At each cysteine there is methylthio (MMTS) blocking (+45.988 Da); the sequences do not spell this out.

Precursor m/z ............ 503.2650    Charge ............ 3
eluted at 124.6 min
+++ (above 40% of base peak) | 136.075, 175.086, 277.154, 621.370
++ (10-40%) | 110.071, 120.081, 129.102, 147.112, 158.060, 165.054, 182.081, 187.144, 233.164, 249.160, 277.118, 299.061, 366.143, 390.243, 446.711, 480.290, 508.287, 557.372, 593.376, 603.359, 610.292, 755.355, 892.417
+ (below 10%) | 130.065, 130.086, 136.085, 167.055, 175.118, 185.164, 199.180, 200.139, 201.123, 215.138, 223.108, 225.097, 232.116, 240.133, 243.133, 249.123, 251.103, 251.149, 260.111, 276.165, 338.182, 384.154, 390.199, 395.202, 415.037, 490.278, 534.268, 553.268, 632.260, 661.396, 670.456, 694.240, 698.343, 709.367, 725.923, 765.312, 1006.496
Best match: IFELIHGFTSSEK
Certainty: highly likely, 90%
Mods: none
Calculated mass: 1506.7718 Da
Bonds covered: 5 of 12
From protein: Serine/threonine-protein kinase TOR2 (TOR2, P32600)
Protein positions: 135-147
Species: Saccharomyces cerevisiae
Order not fixed by the main ion series: I1-E3, F8-E12
Peak identities: y1 147.112 | y6 698.343 | y7 755.355 | y8 892.417 | y8 2+ 446.711 | b3 390.199 | y1-H2O 129.102 | y1-NH3 130.086 | a2 233.164 | imm H 110.071 | imm F 120.081

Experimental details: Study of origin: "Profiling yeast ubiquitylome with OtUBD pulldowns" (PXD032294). The material is from Saccharomyces cerevisiae. The proteins had been digested by trypsin. MS instrument: Q Exactive.